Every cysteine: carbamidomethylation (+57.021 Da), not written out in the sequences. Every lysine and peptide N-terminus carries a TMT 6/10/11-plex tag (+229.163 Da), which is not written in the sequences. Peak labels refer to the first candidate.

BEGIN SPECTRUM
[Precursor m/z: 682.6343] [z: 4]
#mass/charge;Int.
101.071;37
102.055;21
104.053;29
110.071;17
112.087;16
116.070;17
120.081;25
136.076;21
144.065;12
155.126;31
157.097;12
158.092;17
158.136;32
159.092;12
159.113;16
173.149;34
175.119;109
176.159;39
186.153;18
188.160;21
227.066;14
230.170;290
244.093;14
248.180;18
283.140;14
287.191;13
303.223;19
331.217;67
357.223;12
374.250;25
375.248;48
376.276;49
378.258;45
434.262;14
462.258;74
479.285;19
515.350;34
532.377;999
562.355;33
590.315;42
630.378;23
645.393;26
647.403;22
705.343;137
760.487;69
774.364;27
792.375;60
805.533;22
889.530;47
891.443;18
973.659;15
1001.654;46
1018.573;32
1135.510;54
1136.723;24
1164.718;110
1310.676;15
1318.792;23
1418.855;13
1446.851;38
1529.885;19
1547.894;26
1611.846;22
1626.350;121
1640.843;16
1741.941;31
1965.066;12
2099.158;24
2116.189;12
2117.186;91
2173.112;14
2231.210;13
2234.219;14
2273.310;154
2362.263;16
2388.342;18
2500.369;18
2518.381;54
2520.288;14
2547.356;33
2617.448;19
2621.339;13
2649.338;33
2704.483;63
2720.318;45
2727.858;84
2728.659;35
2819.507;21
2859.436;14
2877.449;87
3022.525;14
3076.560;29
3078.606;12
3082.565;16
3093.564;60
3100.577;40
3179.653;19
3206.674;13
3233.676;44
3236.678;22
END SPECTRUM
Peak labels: y1+ +K = 376.276; y2+ +W = 562.355; b3+ +FAK = 805.533; b5+ +PV = 1001.654; b6+ +Y = 1164.718; b8+ +PG = 1318.792; b9+ +Q = 1446.851; b10+ +T = 1547.894; y3-CH4SO+ = 645.393; b10-H2O+ = 1529.885; a5+ = 973.659; a6+ = 1136.723; a9+ = 1418.855; immonium Q = 101.071; immonium E = 102.055; immonium M = 104.053; immonium F = 120.081; immonium Y = 136.076; immonium W = 159.092; cleaved tag = 230.170
Potential peptides:
1. FAKPVYPGQTLQTEM(ox)WK [90%]
Modified residues: oxidation on M15; Formula: C119[13C]12H202N25[15N]3O32S; Calculated monoisotopic mass: 2726.5074 Da; Precursor error: +0.2 ppm; Backbone bonds with an ion: 8 of 16; Source protein: Peroxisomal multifunctional enzyme type 2 (HSD17B4, P51659); Residues: 563-579; Protein's organism: Homo sapiens; Observed mass: 2726.508 Da; Order not shown by the fragments: F1-K3, P4-V5, P7-G8, L11-M15

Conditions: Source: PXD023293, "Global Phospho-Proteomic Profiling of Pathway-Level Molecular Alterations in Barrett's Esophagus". Sample: Homo sapiens. The sample: material: esophageal biopsy; multiplexed: Barrett's esophagus, paired adjacent normal and non-Barrett's control biopsies. Digestion was done with trypsin. Instrument | Q Exactive HF-X. Multiply charged fragments may be listed at their singly charged m/z, since the data were charge-deconvoluted.